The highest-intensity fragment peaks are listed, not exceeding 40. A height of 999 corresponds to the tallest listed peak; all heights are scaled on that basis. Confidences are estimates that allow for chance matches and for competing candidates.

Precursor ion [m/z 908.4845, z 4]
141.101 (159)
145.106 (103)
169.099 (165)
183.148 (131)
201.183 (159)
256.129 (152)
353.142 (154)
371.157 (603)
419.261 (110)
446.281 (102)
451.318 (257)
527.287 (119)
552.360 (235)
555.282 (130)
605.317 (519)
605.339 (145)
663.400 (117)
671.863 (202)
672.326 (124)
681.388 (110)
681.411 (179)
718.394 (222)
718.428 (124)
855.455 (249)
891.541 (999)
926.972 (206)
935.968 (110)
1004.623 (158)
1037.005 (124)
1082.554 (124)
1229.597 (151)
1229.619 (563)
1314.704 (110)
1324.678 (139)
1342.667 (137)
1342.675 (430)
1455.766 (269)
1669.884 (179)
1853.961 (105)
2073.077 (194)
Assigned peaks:
| m/z | ion |
|---|---|
| 256.129 | int PAS |
| 371.157 | int PASD |
| 419.261 | b1 |
| 446.281 | y5++ |
| 451.318 | y1 |
| 552.360 | y2 |
| 605.317 | b3 |
| 663.400 | y3-H2O |
| 681.411 | y3 |
| 718.394 | b4 |
| 855.455 | b5 |
| 891.541 | y5 |
| 926.972 | b15-H2O++ |
| 935.968 | b15++ |
| 1004.623 | y6 |
| 1037.005 | b17++ |
| 1082.554 | b8-H2O |
| 1229.597 | b9 |
| 1324.678 | b10-H2O |
| 1342.675 | b10 |
| 1455.766 | b11 |
| 1669.884 | b13 |
Ranking:
  [iTRAQ8plex]-NADLHSGTELIVDNSMAPASDLALPLETK[iTRAQ8plex] (0.99)
Modifications: an iTRAQ 8-plex tag on the N-terminus and an iTRAQ 8-plex tag on K29; Elemental formula: C143[13C]14H260N40[15N]2O53S; Calculated mass: 3629.9072 Da; Precursor mass error: +0.5 ppm; Explained intensity: 66%; Cleavages seen: 15 of 28; Protein match: Microtubule-associated protein 4 (Map4, P27546); Precursor neutral mass: 3629.909 Da

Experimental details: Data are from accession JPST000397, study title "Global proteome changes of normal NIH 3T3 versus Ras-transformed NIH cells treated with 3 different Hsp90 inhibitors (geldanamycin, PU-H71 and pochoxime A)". Organism(s): Mus musculus. Sample conditions: material: cultured fibroblast cells; time: 24 h treatment; medium: DMEM with 10% fetal bovine serum; mixed in run: normal NIH-3T3 and Ras-transformed NIH-3T3 cells treated with vehicle (DMSO), geldanamycin, PU-H71 or pochoxime A. For digestion, trypsin was used. Spectrometer: TripleTOF 5600.